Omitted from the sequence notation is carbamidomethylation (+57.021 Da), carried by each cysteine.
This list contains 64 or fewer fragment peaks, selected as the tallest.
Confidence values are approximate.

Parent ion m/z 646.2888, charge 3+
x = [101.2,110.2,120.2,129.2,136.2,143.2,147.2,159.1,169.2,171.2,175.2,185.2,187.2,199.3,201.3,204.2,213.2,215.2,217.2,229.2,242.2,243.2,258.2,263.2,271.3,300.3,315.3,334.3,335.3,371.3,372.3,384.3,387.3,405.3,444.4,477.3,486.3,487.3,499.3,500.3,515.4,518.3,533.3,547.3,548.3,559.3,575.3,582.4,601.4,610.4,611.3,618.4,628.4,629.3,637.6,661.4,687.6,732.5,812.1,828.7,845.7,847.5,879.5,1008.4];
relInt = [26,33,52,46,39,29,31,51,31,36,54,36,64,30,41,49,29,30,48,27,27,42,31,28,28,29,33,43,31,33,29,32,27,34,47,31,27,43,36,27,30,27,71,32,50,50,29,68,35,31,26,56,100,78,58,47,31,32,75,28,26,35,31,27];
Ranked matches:
1) DAQPAGNSAMM[+15.9949]DALAAAMGK [55%]
2) DAQPAGNSAM[+15.9949]MDALAAAMGK [40%]
The fragments leave the site open.
Observed mass: 1935.845 Da
Interpreted peaks under the best match: 812.1 y17²⁺, 187.2 b2, 159.1 a2, 548.3 y6, 204.2 y2, 661.4 y7, 129.2 y1-H2O, 847.5 y9, 315.3 b3, 732.5 y8, 477.3 y5, 147.2 y1, 242.2 b5²⁺

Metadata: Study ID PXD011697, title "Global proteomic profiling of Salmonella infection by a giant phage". The peptides come from proteins digested with trypsin. Recorded on Orbitrap Fusion Lumos. Fragments were measured at unit resolution, so match them within 0.5 m/z.